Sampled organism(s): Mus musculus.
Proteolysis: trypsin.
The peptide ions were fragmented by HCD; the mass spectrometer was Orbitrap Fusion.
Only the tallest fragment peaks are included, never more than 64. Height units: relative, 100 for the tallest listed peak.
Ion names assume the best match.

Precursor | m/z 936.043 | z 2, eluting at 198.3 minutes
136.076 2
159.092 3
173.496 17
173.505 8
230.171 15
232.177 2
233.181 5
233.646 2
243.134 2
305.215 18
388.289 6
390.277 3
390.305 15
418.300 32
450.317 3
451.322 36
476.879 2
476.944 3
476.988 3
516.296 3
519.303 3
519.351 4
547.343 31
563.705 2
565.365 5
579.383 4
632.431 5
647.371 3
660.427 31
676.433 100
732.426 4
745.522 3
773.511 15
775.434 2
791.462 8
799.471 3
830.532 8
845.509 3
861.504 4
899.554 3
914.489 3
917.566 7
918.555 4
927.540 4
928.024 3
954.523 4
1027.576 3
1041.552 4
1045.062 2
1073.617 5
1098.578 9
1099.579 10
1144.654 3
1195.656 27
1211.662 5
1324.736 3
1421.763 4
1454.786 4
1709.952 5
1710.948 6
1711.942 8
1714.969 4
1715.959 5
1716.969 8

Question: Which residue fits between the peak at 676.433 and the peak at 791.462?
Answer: Between the peaks lies a gap of 115.029, matching aspartate (D), for which the residue mass is 115.027.

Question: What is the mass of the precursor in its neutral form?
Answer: Neutral mass: 1870.071 Da; formula: (m/z − 1.00728) × 2.

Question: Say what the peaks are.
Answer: immonium Y at 136.076; int EL at 243.134; whole tag at 305.215; a1 at 390.305; b1 at 418.300; y1 at 451.322; a2 at 519.351; b2 at 547.343; y2 at 579.383; a3 at 632.431; b3 at 660.427; y3 at 676.433; a4 at 745.522; b4 at 773.511; y4 at 791.462; b5 at 830.532; b6-H2O at 899.554; b6 at 917.566; p-NH3++ at 927.540; y5 at 954.523; y6 at 1041.552; y7 at 1098.578; y7 isotope at 1099.579; b8 at 1195.656; y8 at 1211.662; y9 at 1324.736

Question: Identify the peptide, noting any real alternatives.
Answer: [TMTpro]-IELLGSYDPQK[TMTpro]
Confidence: 99%

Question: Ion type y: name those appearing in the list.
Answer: y1, y2, y3, y4, y5, y6, y7, y8 and y9.

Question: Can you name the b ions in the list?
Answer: b1, b2, b3, b4, b5, b6 and b8.